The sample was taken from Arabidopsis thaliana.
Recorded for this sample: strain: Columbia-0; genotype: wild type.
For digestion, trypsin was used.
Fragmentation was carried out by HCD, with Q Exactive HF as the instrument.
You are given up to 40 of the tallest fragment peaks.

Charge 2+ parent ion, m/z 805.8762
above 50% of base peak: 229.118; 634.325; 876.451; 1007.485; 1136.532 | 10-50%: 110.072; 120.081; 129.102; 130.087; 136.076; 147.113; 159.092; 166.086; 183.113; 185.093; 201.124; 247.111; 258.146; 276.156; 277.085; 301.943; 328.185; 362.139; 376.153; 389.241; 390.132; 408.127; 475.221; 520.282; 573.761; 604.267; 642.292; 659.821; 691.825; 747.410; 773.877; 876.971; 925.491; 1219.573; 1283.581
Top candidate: LDVM[Oxidation]EMEINMLEK
Confidence in the match: 99%
PTMs: oxidation on M4
Molecular formula: C67H115N15O24S3
Mass error: -1.4 ppm
Share of listed intensity explained: 80%
Fragment assignments: 147.113 is y1, 276.156 is y2, 389.241 is y3, 520.282 is y4, 634.325 is y5, 747.410 is y6, 876.451 is y7, 1007.485 is y8, 1136.532 is y9, 1283.581 is y10, 642.292 is y10++, 691.825 is y11++, 229.118 is b2, 328.185 is b3, 475.221 is b4, 604.267 is b5, 129.102 is y1-H2O, 130.087 is y1-NH3, 258.146 is y2-H2O, 1219.573 is y10-CH4SO, 659.821 is y11-CH4SO++, 201.124 is a2, 773.877 is parent-CH4SO++, 247.111 is internal VM[Oxidation], 277.085 is internal M[Oxidation]E, 362.139 is internal DVM[Oxidation], 376.153 is internal VM[Oxidation]E, 390.132 is internal EME, 408.127 is internal M[Oxidation]EM